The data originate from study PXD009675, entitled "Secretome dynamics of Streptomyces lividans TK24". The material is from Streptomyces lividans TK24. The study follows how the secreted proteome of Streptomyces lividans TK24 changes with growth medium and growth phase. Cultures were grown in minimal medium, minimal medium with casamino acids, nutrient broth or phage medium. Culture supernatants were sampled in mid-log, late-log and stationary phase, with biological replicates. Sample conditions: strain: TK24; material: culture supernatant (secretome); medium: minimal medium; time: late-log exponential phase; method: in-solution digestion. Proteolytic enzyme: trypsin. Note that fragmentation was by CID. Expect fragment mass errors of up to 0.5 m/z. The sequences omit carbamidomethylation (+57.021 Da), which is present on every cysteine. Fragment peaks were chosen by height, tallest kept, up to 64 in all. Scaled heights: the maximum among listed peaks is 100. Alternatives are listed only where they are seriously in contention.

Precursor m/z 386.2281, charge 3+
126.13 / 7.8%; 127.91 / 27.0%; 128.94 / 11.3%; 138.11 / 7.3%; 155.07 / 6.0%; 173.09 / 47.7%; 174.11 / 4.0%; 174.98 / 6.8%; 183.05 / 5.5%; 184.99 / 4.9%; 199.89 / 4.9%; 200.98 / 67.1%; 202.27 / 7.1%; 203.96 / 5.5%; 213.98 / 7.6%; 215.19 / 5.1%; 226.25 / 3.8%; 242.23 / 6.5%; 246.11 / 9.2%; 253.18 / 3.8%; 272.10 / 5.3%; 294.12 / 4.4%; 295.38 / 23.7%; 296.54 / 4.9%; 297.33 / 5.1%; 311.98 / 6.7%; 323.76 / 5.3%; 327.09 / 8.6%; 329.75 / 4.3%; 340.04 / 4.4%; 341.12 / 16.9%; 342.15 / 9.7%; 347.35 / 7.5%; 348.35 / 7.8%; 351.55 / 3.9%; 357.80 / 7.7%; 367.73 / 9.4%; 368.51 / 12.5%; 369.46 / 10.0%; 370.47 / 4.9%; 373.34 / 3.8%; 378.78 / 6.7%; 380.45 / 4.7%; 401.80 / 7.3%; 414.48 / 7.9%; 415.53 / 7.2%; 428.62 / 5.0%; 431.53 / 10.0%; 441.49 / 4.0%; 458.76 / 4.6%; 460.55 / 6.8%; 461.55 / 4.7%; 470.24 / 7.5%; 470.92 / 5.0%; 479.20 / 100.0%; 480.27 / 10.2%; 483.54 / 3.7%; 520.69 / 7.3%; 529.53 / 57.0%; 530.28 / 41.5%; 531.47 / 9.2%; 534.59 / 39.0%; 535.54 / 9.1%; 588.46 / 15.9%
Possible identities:
#1 VTEAPAKLTAR (confidence 99%)
Elemental formula: C50H89N15O16
Precursor mass error: +1.1 ppm
Explained intensity: 38%
Backbone bonds with an ion: 4 of 10
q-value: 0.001
Order taken from the database: E3-A6, K7-T9, A10-R11
Fragment assignments:
126.13 / 7.8% <none>; 127.91 / 27.0% <none>; 128.94 / 11.3% <none>; 138.11 / 7.3% <none>; 155.07 / 6.0% <none>; 173.09 / 47.7% <a(2)>; 174.11 / 4.0% <none>; 174.98 / 6.8% <none>; 183.05 / 5.5% <none>; 184.99 / 4.9% <none>; 199.89 / 4.9% <none>; 200.98 / 67.1% <b(2)>; 202.27 / 7.1% <none>; 203.96 / 5.5% <none>; 213.98 / 7.6% <none>; 215.19 / 5.1% <none>; 226.25 / 3.8% <none>; 242.23 / 6.5% <none>; 246.11 / 9.2% <y(2)>; 253.18 / 3.8% <none>; 272.10 / 5.3% <none>; 294.12 / 4.4% <none>; 295.38 / 23.7% <none>; 296.54 / 4.9% <none>; 297.33 / 5.1% <none>; 311.98 / 6.7% <none>; 323.76 / 5.3% <none>; 327.09 / 8.6% <none>; 329.75 / 4.3% <none>; 340.04 / 4.4% <none>; 341.12 / 16.9% <none>; 342.15 / 9.7% <none>; 347.35 / 7.5% <none>; 348.35 / 7.8% <none>; 351.55 / 3.9% <none>; 357.80 / 7.7% <none>; 367.73 / 9.4% <none>; 368.51 / 12.5% <none>; 369.46 / 10.0% <none>; 370.47 / 4.9% <none>; 373.34 / 3.8% <none>; 378.78 / 6.7% <none>; 380.45 / 4.7% <none>; 401.80 / 7.3% <none>; 414.48 / 7.9% <none>; 415.53 / 7.2% <none>; 428.62 / 5.0% <none>; 431.53 / 10.0% <none>; 441.49 / 4.0% <none>; 458.76 / 4.6% <none>; 460.55 / 6.8% <none>; 461.55 / 4.7% <none>; 470.24 / 7.5% <none>; 470.92 / 5.0% <none>; 479.20 / 100.0% <y(9) 2+>; 480.27 / 10.2% <none>; 483.54 / 3.7% <none>; 520.69 / 7.3% <none>; 529.53 / 57.0% <y(10) 2+>; 530.28 / 41.5% <none>; 531.47 / 9.2% <none>; 534.59 / 39.0% <none>; 535.54 / 9.1% <none>; 588.46 / 15.9% <y(5)>